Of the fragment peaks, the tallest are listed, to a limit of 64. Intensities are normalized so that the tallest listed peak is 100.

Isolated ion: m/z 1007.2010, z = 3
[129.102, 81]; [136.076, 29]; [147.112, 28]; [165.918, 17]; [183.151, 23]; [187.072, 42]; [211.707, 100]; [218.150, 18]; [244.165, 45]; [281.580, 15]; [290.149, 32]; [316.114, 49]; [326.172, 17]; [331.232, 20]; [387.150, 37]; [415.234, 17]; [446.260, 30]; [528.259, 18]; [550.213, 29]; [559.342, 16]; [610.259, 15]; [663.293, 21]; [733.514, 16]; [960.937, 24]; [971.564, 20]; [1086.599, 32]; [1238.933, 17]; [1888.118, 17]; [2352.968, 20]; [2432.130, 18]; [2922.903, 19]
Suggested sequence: ADEAYLVGEGKKPIDAYLDIEGIIDIAK (0.90)
Formula: C137H219N31O45; Calculated mass: 3018.5801 Da; Share of listed intensity explained: 53%; Backbone bonds with an ion: 12 of 27; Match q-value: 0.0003; From protein: Pyruvate carboxylase (pyc, Q9KWU4); Measured neutral mass: 3018.581 Da; Order not shown by the fragments: A1-D2, V7-L18, I20-I23
Fragment ions:
m/z 129.10: y1-H2O
m/z 316.11: b3
m/z 187.07: b2
m/z 387.15: b4
m/z 1086.60: y10
m/z 446.26: y4
m/z 136.08: Imm-Y
m/z 550.21: b5
m/z 147.11: y1
m/z 663.29: b6
m/z 971.56: y9
m/z 331.23: y3
m/z 218.15: y2
m/z 326.17: internal PID
m/z 559.34: y5

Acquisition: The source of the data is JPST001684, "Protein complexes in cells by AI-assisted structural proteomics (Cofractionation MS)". Source species: Bacillus subtilis subsp. subtilis str. 168. Sample conditions: strain: 168. Peptides were generated by digestion with trypsin. The experiment used Q Exactive as its mass spectrometer.